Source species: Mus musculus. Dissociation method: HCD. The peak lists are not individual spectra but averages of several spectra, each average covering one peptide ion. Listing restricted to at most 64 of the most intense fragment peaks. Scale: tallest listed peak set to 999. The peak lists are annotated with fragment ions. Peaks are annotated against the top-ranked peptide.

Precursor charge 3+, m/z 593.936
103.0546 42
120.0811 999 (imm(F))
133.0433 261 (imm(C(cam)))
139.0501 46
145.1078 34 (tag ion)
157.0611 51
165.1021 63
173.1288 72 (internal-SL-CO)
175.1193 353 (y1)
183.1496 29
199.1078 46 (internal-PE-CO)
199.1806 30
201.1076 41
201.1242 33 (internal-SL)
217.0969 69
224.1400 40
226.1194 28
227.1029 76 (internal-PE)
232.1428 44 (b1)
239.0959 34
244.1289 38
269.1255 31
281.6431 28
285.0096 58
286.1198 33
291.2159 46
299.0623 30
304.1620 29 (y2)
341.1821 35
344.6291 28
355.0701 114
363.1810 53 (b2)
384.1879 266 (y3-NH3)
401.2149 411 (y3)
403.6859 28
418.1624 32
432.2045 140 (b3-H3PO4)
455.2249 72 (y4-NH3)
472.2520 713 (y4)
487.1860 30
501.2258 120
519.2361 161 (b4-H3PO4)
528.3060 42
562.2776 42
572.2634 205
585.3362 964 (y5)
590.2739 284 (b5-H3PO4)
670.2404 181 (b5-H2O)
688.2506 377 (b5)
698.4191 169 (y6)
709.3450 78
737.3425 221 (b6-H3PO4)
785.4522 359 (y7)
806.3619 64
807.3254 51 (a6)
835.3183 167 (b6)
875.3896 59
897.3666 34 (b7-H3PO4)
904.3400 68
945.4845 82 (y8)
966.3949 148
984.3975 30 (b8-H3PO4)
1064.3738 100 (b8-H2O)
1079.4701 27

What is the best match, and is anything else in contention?
(+144.10)-SMS(+79.97)SAFC(+57.02)SLLAPER
ID confidence: 95%